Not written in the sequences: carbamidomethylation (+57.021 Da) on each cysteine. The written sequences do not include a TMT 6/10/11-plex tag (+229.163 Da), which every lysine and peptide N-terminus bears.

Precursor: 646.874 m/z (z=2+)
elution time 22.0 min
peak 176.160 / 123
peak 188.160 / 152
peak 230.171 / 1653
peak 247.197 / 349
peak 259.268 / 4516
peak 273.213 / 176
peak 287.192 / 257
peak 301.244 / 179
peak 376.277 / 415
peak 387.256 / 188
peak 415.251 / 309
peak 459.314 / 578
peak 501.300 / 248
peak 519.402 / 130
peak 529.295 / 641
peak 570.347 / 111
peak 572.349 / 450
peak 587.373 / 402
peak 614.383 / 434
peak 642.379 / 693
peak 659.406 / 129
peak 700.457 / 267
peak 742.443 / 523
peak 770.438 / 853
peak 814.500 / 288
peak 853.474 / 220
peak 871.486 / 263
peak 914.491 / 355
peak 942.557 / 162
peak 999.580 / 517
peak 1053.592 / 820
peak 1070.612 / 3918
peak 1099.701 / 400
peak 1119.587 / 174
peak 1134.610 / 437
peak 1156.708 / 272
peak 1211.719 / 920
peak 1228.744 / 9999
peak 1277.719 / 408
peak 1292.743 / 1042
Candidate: GQNLQM[Oxidation]K [0.90]
PTMs: oxidation on M6
Molecular formula: C49[13C]8H99N13[15N]2O16S
Calculated monoisotopic mass: 1291.7324 Da
Bonds covered: 6 of 6
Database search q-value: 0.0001
Source protein: Spore protein YabP (yabP, P37558)
Organism: Bacillus subtilis
Precursor neutral mass: 1291.733 Da
Residues the ladder does not order: none
What each peak is:
intact tag 230.171
b1 287.192
y1 376.277
a2 387.256
b2 415.251
y2-CH4SO 459.314
a3 501.300
b3 529.295
y3-CH4SO 587.373
a4 614.383
b4 642.379
y4-CH4SO 700.457
a5 742.443
b5 770.438
y5-CH4SO 814.500
b6-CH4SO 853.474
y6-CH4SO 942.557
precursor 1292.743

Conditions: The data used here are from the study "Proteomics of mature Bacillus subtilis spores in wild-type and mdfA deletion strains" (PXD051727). Sample: Bacillus subtilis PY79. Recorded for this sample: strain: PY79; material: mature spores; extract: high pH reversed-phase peptide fraction; fraction: 5. The digesting enzyme was trypsin. Spectra were acquired on Orbitrap Fusion.